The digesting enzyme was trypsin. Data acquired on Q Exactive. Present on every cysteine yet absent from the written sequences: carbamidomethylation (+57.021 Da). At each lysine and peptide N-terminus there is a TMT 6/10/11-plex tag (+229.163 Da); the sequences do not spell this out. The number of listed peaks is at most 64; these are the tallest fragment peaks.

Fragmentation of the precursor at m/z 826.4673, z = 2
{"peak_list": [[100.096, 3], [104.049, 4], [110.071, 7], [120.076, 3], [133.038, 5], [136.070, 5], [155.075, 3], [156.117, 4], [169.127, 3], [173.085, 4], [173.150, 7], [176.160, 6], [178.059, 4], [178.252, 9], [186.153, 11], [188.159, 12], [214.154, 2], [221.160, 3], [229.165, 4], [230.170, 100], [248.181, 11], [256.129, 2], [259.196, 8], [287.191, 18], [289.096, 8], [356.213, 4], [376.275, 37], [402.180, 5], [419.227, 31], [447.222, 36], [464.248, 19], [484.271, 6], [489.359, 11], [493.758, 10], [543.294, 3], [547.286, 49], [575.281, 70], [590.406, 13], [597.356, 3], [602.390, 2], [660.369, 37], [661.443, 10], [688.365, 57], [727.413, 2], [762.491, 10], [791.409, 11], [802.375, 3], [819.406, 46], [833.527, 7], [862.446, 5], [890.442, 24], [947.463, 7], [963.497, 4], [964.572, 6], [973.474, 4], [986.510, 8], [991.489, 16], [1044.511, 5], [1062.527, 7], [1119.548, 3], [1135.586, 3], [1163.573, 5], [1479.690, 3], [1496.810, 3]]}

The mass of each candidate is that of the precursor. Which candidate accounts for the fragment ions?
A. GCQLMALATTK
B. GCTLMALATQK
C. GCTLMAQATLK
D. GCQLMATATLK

GCQLMATATLK (D). In terms of matched b and y ions, the counts are 10 for A, 3 for B, 9 for C and 16 for D.

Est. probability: 99%
Fragment assignments: 230.17 intact tag; 259.20 a1; 287.19 b1; 289.10 int(CQ); 376.28 y1; 402.18 int(CQL); 419.23 a2; 447.22 b2; 489.36 y2; 547.29 a3; 575.28 b3; 590.41 y3; 660.37 a4; 661.44 y4; 688.37 b4; 762.49 y5; 791.41 a5; 802.38 b5-17; 819.41 b5; 833.53 y6; 862.45 a6; 890.44 b6; 963.50 a7; 964.57 y7; 973.47 b7-18; 991.49 b7; 1044.51 b8-18; 1062.53 b8; 1135.59 a9; 1163.57 b9